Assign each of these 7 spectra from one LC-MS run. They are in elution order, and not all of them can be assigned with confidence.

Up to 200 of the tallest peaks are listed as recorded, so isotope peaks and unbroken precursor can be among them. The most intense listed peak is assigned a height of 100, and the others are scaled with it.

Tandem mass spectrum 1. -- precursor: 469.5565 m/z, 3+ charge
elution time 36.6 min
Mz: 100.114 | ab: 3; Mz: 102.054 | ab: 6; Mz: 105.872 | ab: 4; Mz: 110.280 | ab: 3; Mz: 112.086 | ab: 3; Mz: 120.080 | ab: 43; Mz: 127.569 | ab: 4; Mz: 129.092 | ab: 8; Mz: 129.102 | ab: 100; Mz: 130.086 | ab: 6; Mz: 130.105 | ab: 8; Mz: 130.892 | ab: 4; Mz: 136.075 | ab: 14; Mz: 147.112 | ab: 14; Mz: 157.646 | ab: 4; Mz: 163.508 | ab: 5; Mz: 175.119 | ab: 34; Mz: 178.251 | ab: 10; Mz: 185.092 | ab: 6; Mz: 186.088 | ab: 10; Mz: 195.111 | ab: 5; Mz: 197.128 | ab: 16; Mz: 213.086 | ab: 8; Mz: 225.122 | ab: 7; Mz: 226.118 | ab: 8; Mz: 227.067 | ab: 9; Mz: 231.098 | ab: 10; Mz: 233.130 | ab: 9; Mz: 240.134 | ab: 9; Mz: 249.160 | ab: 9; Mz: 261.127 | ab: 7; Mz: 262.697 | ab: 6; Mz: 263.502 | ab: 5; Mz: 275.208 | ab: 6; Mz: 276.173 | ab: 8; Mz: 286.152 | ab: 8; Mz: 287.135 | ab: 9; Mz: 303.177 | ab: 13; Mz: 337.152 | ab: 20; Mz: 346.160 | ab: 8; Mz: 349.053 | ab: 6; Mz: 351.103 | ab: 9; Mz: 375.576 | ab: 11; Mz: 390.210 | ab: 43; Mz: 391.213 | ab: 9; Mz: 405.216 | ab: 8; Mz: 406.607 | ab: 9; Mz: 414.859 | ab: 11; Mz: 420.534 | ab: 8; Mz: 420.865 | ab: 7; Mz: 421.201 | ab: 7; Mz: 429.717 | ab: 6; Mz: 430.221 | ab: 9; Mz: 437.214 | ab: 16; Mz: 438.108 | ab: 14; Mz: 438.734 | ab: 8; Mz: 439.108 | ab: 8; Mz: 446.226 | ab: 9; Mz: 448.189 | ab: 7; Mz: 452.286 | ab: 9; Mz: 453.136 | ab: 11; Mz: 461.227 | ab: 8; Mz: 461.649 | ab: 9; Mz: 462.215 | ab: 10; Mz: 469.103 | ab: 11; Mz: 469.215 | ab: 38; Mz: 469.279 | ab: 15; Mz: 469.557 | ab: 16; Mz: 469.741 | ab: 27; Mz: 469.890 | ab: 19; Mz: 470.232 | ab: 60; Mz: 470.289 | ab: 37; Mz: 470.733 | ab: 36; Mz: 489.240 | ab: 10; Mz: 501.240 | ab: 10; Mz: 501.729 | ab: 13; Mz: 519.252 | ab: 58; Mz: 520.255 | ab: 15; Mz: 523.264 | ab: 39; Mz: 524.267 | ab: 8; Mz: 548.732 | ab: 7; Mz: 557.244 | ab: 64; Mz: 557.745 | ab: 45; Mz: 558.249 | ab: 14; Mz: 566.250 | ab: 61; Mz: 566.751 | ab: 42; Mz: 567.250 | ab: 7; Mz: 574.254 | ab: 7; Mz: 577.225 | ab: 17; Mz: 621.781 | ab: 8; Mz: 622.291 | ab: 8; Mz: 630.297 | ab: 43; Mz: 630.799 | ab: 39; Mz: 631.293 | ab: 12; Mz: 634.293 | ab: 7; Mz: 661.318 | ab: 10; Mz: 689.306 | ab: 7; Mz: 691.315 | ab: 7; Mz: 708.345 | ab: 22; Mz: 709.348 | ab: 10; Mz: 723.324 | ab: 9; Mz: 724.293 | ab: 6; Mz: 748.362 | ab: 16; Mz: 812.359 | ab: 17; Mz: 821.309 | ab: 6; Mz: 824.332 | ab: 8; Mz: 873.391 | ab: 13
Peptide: FKEEDE(-h2o)KESQR - 40%; or FKEED(-h2o)EKESQR - 35%; or FKEE(-h2o)DEKESQR - 10%
Same sequence; the site is what is uncertain.
Marked peaks for the leading candidate: 102.05 = E immonium, 112.09 = R-NH3 immonium, 120.08 = F immonium, 175.12 = y(1), 276.17 = b(2), 286.15 = y(2)-NH3, 303.18 = y(2), 390.21 = y(3), 391.21 = y(3) iso1, 405.22 = b(3), 420.53 = y(10)³⁺, 420.87 = y(10)³⁺ iso1, 421.20 = y(10)³⁺ iso2, 437.21 = y(7)²⁺, 469.56 = prec³⁺, 469.89 = prec³⁺ iso1, 501.24 = y(4)-H2O, 501.73 = y(8)²⁺, 519.25 = y(4), 520.26 = y(4) iso1, 557.24 = y(9)-H2O²⁺, 557.75 = y(9)-H2O²⁺ iso1, 558.25 = y(9)-H2O²⁺ iso2, 566.25 = y(9)²⁺, 566.75 = y(9)²⁺ iso1, 567.25 = y(9)²⁺ iso2, 621.78 = y(10)-NH3²⁺, 630.30 = y(10)²⁺, 630.80 = y(10)²⁺ iso1

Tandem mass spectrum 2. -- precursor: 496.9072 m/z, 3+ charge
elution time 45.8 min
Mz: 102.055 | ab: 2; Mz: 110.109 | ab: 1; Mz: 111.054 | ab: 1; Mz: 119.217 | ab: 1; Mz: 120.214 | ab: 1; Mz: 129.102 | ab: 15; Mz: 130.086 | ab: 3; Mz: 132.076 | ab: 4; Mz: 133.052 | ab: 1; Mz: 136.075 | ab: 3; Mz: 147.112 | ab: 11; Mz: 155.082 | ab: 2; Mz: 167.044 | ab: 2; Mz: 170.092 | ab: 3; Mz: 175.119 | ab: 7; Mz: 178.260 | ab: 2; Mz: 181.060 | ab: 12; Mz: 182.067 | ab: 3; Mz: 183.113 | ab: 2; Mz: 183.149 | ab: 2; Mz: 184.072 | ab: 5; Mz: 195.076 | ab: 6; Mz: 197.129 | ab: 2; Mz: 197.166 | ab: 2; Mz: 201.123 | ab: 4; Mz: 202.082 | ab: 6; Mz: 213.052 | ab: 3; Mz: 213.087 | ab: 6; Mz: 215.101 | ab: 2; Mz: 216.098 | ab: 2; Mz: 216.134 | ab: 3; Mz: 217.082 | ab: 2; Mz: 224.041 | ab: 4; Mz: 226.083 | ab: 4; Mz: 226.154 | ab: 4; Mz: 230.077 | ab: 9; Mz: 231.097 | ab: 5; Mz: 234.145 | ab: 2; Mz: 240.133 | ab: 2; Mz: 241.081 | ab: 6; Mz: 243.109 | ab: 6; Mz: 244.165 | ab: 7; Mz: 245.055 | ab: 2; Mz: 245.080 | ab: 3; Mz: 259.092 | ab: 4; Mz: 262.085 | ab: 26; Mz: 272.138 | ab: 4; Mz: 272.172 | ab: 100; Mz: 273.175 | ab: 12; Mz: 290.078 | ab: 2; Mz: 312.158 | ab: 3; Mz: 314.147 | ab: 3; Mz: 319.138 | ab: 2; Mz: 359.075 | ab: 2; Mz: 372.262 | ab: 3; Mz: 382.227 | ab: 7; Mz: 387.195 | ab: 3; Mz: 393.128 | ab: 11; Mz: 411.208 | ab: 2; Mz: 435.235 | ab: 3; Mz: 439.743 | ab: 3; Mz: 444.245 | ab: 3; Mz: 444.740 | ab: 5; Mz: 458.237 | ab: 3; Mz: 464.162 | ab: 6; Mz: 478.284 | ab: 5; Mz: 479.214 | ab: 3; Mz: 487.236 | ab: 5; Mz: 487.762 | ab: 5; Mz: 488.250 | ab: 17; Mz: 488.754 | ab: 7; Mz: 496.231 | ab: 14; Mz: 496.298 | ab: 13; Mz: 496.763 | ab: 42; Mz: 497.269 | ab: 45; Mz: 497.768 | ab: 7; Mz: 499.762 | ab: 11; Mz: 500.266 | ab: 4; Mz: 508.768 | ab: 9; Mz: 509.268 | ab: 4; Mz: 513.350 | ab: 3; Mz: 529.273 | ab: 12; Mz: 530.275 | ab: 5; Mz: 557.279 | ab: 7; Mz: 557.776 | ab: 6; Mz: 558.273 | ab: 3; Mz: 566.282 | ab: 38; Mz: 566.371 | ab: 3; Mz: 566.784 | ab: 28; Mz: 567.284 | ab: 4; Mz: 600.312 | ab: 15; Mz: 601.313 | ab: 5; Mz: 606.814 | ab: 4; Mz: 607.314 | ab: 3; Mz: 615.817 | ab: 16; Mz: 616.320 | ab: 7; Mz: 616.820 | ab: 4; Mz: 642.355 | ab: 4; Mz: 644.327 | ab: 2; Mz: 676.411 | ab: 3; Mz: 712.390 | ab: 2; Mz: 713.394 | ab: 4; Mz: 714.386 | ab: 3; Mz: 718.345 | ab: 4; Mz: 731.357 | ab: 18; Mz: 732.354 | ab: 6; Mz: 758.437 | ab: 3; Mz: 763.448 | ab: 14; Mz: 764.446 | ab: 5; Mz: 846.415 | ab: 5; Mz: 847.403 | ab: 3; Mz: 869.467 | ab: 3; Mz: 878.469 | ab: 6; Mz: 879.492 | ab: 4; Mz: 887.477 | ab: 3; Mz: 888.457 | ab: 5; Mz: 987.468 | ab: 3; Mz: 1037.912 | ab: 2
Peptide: EEVDEEEEKKPK - 99%
Mass error: +0.4 ppm | Order not shown by the fragments: E7-K9
Marked peaks: 102.06 = a(1), 129.10 = y(1)-H2O, 130.09 = y(1)-NH3, 147.11 = y(1), 226.15 = y(2)-H2O, 231.10 = a(2), 241.08 = b(2)-H2O, 244.17 = y(2), 259.09 = b(2), 372.26 = y(3), 435.24 = y(7)-H2O²⁺, 444.25 = y(7)²⁺, 499.76 = y(8)-H2O²⁺, 500.27 = y(8)-H2O²⁺ iso1, 508.77 = y(8)²⁺, 509.27 = y(8)²⁺ iso1, 557.28 = y(9)-H2O²⁺, 557.78 = y(9)-H2O²⁺ iso1, 558.27 = y(9)-H2O²⁺ iso2, 566.28 = y(9)²⁺, 566.78 = y(9)²⁺ iso1, 567.28 = y(9)²⁺ iso2, 606.81 = y(10)-H2O²⁺, 607.31 = y(10)-H2O²⁺ iso1, 615.82 = y(10)²⁺, 616.32 = y(10)²⁺ iso1, 616.82 = y(10)²⁺ iso2, 758.44 = y(6), 869.47 = y(7)-H2O, 887.48 = y(7)

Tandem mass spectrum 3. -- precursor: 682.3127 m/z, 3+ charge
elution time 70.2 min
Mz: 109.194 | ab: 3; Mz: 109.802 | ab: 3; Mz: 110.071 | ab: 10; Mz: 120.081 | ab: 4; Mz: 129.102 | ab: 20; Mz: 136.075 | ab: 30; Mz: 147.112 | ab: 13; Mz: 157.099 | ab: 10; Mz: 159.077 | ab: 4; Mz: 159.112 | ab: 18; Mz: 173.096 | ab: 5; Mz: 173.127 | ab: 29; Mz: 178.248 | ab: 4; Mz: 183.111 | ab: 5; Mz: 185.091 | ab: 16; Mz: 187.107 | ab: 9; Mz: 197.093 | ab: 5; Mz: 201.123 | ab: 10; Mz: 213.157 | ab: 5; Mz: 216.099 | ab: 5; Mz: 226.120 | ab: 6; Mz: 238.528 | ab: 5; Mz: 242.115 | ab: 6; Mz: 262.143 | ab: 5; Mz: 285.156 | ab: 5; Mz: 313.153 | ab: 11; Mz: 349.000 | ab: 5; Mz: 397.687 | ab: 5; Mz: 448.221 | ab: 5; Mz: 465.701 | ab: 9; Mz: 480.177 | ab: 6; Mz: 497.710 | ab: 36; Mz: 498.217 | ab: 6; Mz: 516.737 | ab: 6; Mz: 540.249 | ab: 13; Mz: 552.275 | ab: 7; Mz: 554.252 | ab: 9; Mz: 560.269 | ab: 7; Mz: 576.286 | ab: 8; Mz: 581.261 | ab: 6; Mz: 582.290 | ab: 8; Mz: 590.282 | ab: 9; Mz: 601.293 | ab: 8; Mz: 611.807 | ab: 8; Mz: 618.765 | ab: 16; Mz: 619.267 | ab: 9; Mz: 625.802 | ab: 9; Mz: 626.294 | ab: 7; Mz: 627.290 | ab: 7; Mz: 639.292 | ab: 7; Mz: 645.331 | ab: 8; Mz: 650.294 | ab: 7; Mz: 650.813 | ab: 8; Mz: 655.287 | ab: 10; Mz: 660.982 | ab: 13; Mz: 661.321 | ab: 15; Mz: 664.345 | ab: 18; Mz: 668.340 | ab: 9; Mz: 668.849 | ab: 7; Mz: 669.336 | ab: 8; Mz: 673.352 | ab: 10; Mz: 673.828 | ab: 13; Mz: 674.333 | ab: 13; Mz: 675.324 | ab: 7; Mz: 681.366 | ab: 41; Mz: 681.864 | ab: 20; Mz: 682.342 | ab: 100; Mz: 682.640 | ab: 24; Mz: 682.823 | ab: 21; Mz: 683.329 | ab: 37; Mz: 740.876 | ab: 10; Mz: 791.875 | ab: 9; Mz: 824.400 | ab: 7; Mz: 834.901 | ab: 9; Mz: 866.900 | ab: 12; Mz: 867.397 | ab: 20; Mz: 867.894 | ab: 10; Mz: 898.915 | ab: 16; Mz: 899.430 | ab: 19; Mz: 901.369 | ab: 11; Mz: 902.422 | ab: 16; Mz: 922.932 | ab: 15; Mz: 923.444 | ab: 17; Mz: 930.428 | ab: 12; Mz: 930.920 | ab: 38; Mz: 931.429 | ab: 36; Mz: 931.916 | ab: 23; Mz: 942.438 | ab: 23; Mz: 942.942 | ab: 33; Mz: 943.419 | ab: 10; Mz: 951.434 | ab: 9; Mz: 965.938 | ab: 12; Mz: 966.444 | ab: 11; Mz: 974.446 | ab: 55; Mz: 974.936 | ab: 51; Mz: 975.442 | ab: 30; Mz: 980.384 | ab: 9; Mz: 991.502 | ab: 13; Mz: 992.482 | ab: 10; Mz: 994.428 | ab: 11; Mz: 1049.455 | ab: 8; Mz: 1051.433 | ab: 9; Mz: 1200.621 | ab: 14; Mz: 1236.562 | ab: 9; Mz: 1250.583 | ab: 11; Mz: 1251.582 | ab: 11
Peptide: PSGASTGVHEALEM(ox)RDEDK - 80%
Marked peaks: 110.07 = H immonium, 129.10 = y(1)-H2O, 147.11 = y(1), 157.10 = a(2), 185.09 = b(2), 216.10 = int(SGA), 242.12 = b(3), 262.14 = y(2), 285.16 = a(4), 313.15 = b(4), 397.69 = b(9)²⁺, 540.25 = b(7)-H2O, 626.29 = y(10)²⁺, 660.98 = prec-CH4SO³⁺, 661.32 = prec-CH4SO³⁺ iso1, 834.90 = y(15)-CH4SO²⁺, 866.90 = y(15)²⁺, 867.40 = y(15)²⁺ iso1, 867.89 = y(15)²⁺ iso2, 902.42 = y(16)²⁺, 930.92 = y(17)²⁺, 931.43 = y(17)²⁺ iso1, 942.44 = y(18)-CH4SO²⁺, 942.94 = y(18)-CH4SO²⁺ iso1, 965.94 = y(18)-NH3²⁺, 966.44 = y(18)-NH3²⁺ iso1, 974.45 = y(18)²⁺, 1236.56 = b(13)

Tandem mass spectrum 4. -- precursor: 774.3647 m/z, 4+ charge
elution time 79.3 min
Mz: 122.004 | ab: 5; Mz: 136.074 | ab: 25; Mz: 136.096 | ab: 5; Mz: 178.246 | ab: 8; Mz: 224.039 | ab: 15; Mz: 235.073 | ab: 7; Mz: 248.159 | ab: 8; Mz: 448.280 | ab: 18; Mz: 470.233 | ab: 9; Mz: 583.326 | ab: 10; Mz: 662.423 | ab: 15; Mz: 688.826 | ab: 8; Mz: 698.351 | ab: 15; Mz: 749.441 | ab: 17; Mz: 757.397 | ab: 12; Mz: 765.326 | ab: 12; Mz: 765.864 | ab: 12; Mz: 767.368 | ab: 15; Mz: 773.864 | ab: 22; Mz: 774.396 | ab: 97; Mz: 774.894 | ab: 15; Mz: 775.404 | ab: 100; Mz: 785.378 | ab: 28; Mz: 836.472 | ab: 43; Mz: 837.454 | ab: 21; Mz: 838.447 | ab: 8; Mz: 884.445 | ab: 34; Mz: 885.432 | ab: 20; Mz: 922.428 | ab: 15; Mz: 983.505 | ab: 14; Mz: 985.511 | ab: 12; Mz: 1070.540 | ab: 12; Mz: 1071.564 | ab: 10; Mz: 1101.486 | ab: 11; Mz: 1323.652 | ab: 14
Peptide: (ac)-RDGVLDSVTDQDSKDSTYSM(ox)SSTLSLTK - 40%
Marked peaks: 136.07 = Y immonium, 235.07 = int(SM(ox)), 248.16 = y(2), 448.28 = y(4), 470.23 = b(4), 583.33 = b(5), 698.35 = b(6), 749.44 = y(7), 767.37 = b(7)-H2O, 785.38 = b(7), 836.47 = y(8), 884.45 = b(8), 922.43 = b(17)-H2O²⁺, 983.51 = y(9), 985.51 = b(9), 1070.54 = y(10)

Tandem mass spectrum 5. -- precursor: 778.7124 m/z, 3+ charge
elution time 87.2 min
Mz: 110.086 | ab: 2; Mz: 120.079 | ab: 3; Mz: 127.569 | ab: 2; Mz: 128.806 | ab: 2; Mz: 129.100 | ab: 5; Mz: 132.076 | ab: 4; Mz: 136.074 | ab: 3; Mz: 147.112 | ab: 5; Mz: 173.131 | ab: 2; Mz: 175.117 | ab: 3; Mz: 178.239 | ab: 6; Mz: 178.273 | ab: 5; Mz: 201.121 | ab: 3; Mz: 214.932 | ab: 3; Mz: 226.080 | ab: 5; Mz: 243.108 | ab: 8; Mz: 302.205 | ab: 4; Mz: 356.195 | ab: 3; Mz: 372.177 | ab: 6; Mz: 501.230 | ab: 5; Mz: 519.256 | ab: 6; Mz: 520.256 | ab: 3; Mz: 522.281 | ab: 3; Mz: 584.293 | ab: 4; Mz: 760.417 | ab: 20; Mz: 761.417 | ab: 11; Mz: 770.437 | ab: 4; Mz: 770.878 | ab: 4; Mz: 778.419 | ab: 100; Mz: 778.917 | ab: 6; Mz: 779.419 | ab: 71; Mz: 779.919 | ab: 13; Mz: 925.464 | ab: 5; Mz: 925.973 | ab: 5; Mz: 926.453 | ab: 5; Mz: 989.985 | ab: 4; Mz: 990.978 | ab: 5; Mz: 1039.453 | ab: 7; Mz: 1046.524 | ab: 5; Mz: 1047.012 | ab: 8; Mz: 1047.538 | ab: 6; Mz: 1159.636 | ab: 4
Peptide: NQLESYAFTLKN(deam)SVSENNFK - 35%; or NQLESYAFTLKNSVSEN(deam)NFK - 30%; or NQLESYAFTLKNSVSENN(deam)FK - 20%
Same sequence; the site is what is uncertain.
Marked peaks for the leading candidate: 120.08 = F immonium, 136.07 = Y immonium, 147.11 = y(1), 226.08 = b(2)-NH3, 243.11 = b(2), 356.20 = b(3), 584.29 = y(10)²⁺, 925.46 = y(16)²⁺, 925.97 = y(16)²⁺ iso1, 989.99 = y(17)²⁺, 1039.45 = y(9), 1046.52 = y(18)²⁺

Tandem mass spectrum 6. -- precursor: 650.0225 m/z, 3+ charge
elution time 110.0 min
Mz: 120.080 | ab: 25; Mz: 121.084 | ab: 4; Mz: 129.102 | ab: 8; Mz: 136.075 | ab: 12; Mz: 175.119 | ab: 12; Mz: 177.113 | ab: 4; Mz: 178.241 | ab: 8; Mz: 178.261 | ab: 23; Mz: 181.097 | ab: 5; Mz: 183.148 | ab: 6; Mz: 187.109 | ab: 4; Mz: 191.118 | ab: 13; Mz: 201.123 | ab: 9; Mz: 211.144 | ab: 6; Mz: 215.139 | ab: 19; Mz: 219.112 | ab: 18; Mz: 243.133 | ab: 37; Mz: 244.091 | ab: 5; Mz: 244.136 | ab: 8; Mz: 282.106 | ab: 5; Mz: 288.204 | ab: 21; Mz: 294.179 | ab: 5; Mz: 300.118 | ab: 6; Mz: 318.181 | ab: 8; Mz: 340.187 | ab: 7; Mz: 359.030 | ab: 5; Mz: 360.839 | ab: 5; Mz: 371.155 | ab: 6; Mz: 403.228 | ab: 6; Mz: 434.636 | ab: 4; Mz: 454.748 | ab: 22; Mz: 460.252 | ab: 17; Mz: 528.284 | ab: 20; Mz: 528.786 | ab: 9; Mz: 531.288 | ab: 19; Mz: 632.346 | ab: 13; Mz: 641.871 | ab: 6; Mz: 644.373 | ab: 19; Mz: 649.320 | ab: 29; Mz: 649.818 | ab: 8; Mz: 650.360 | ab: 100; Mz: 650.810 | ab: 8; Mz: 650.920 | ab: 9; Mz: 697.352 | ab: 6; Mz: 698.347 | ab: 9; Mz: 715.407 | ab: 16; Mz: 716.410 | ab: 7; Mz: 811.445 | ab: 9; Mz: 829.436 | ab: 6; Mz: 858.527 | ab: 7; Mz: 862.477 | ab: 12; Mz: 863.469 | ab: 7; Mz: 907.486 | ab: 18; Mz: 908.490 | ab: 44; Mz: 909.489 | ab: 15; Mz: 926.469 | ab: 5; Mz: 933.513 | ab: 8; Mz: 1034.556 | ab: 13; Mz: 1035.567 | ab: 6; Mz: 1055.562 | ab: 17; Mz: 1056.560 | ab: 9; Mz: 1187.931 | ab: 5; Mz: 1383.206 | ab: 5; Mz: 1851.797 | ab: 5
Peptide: AFVASPELVTAFAIAGDLR - 99%
Mass error: -0.5 ppm | Order not shown by the fragments: A1-F2, A4-V9
Marked peaks: 120.08 = F immonium, 121.08 = F immonium iso1, 175.12 = y(1), 191.12 = a(2), 219.11 = b(2), 244.09 = int(AGD), 288.20 = y(2), 318.18 = b(3), 340.19 = int(PEL), 403.23 = y(3), 460.25 = y(4), 531.29 = y(5), 644.37 = y(6), 715.41 = y(7), 716.41 = y(7) iso1, 862.48 = y(8), 933.51 = y(9), 1034.56 = y(10), 1035.57 = y(10) iso1

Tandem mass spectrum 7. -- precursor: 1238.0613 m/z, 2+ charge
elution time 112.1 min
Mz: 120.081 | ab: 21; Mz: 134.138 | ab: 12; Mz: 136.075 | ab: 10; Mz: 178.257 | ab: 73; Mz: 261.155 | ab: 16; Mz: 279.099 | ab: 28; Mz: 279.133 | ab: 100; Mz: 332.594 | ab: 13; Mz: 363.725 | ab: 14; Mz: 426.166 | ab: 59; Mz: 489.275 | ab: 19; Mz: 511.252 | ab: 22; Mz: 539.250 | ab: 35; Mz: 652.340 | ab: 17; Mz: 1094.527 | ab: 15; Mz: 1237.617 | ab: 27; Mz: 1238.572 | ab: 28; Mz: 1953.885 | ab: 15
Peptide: YDFLIVEDEPYYFLQM(ox)NPY - 90%
Mass error: +2.1 ppm | Order not shown by the fragments: Y1-D2, V6-N17, P18-Y19
Marked peaks: 120.08 = F immonium, 136.08 = Y immonium, 279.10 = b(2), 279.13 = y(2), 426.17 = b(3), 489.28 = int(DFLI), 511.25 = a(4), 539.25 = b(4), 652.34 = b(5)

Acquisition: The sample: organism: Saccharomyces cerevisiae. Protease for the digest: trypsin. Ions fragmented via HCD.